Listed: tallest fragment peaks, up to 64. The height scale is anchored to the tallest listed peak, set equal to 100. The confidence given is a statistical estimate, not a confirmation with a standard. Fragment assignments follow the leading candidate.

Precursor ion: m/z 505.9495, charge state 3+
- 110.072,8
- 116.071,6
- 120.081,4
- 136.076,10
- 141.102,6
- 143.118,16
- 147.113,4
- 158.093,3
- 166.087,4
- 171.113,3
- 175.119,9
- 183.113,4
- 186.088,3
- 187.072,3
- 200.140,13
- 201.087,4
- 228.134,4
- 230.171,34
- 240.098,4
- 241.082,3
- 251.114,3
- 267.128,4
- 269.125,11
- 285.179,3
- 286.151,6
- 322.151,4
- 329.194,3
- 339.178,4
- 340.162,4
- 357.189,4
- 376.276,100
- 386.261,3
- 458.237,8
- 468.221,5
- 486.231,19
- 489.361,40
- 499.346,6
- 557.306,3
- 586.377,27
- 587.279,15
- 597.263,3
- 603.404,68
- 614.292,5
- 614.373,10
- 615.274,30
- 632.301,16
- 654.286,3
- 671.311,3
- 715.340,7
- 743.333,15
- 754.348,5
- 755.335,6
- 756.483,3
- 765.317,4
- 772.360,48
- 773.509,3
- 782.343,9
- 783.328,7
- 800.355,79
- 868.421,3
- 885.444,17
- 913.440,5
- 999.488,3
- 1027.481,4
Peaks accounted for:
| m/z | ion |
|---|---|
| 376.276 | y1 |
| 800.355 | b7 |
| 603.404 | y3 |
| 772.360 | a7 |
| 489.361 | y2 |
| 230.171 | whole tag |
| 615.274 | b5 |
| 586.377 | y3-NH3 |
| 486.231 | b4 |
| 885.444 | a8 |
| 143.118 | internal-GI-CO |
| 587.279 | a5 |
| 743.333 | b6 |
| 200.140 | internal-IN-CO |
| 269.125 | b2-NH3 |
| 782.343 | b7-H2O |
| 458.237 | a4 |
| 783.328 | b7-NH3 |
| 715.340 | a6 |
| 286.151 | b2 |
| 913.440 | b8 |
| 468.221 | b4-H2O |
| 1027.481 | b9 |
| 340.162 | b3-NH3 |
| 339.178 | b3-H2O |
| 201.087 | internal-AE |
| 357.189 | b3 |
| 228.134 | internal-IN |
| 597.263 | b5-H2O |
| 999.488 | a9 |
| 756.483 | y5-NH3 |
| 158.093 | internal-QG-CO |
| 186.088 | internal-QG |
| 773.509 | y5 |
| 329.194 | a3 |
| 171.113 | internal-GI |
Best candidate: ERAEEQGINLK(+229.16)
Reliability: confident, 99%
Elemental formula: C61[13C]4H111N18[15N]O22
Theoretical neutral mass: 1514.8256 Da
Share of listed intensity explained: 81%
Bond coverage: 9 of 10
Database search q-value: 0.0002

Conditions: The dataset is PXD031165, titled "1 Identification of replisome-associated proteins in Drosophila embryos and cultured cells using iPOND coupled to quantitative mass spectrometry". Species: Drosophila melanogaster. Recorded for this sample: extract: iPOND streptavidin pull-down of EdU-labelled nascent chromatin; multiplexed conditions: EdU pulse and thymidine chase replicates. Peptides were generated by digestion with trypsin. Method used for fragmentation: HCD.